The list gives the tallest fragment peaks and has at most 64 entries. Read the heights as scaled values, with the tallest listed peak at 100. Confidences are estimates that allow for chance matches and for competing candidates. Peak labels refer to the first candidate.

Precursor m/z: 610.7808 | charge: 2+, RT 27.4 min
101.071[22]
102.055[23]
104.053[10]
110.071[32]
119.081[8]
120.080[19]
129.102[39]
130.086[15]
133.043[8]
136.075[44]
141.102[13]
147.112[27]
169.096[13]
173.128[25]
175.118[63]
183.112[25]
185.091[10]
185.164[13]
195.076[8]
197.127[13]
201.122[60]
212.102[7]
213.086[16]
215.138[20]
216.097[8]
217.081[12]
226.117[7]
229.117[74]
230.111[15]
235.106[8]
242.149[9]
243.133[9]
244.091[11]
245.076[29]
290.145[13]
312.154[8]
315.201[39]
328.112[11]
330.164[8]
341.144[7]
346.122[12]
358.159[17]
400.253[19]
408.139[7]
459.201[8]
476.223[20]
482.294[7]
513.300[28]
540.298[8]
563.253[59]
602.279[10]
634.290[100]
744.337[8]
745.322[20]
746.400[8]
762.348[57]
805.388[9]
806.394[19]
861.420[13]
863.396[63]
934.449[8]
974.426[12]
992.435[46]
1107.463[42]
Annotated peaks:
101.071  immonium Q
102.055  immonium E
175.118  y1
201.122  a2
212.102  internal TQ-H2O
217.081  internal DE-CO
229.117  b2
230.111  internal TQ
245.076  internal DE
290.145  y2
328.112  internal DET-H2O
330.164  a3
346.122  internal DET
358.159  b3
459.201  b4
476.223  y3
563.253  y4
634.290  y5
744.337  y6-H2O
762.348  y6
863.396  y7
974.426  y8-H2O
992.435  y8
1107.463  y9
Putative IDs:
#1 LDETQASWDR - secure
Modifications: none | Elemental formula: C51H77N15O20 | Calculated mass: 1219.5469 Da | Precursor error: +0.1 ppm | Intensity explained: 56% | Protein match: Myosin heavy chain, striated muscle-like isoform X1 (LOC116299520, A0A6P8IE54) | Termini: one end was not made by the enzyme

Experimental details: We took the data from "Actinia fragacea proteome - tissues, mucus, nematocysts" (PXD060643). The analysed material came from Actinia fragacea. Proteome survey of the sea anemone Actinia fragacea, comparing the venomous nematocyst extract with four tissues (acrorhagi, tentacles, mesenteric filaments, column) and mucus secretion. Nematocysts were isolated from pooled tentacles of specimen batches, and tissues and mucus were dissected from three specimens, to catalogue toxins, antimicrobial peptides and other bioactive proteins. Experimental condition: extract: SDT buffer protein extract, trypsin digest. Proteins were subjected to digestion with trypsin. Instrument used: Q Exactive HF.